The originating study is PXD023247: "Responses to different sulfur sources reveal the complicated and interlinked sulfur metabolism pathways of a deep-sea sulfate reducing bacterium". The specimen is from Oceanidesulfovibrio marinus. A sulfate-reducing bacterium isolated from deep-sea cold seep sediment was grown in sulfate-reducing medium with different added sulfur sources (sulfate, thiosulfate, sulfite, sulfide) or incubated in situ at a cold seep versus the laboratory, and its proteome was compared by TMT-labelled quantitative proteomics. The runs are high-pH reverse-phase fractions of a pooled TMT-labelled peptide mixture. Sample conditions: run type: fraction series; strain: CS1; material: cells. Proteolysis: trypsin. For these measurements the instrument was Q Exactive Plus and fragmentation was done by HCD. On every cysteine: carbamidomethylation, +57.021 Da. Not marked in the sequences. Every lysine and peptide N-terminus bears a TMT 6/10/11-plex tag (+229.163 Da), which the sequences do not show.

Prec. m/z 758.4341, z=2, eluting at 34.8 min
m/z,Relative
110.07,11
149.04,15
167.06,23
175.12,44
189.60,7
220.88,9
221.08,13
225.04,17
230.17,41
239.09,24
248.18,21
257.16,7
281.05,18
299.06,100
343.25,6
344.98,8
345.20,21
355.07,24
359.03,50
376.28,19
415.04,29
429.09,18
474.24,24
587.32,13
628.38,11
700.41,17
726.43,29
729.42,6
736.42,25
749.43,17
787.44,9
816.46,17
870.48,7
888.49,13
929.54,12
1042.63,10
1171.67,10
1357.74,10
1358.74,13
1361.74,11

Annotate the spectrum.
175.12 y1 | 628.38 y6 | 729.42 y7 | 816.46 y8 | 929.54 y9 | 1042.63 y10 | 1171.67 y11 | 345.20 b1 | 474.24 b2 | 587.32 b3 | 700.41 b4 | 787.44 b5 | 888.49 b6 | 257.16 y2-NH3 | 870.48 b6-H2O | 749.43 precursor-H2O²⁺ | 230.17 whole tag

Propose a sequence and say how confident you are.
DQ(deam)LLSTPTGVVR
Estimated probability: 0.99

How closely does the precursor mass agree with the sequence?
Since the calculated m/z is 758.4326, the error works out to +1.9 ppm.

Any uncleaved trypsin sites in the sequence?
None were missed.

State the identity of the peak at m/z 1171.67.
Identity of m/z 1171.67: y11 - the last 11 residues (QLLSTPTGVVR), charge 1+.

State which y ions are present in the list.
y1, y6, y7, y8, y9, y10 and y11.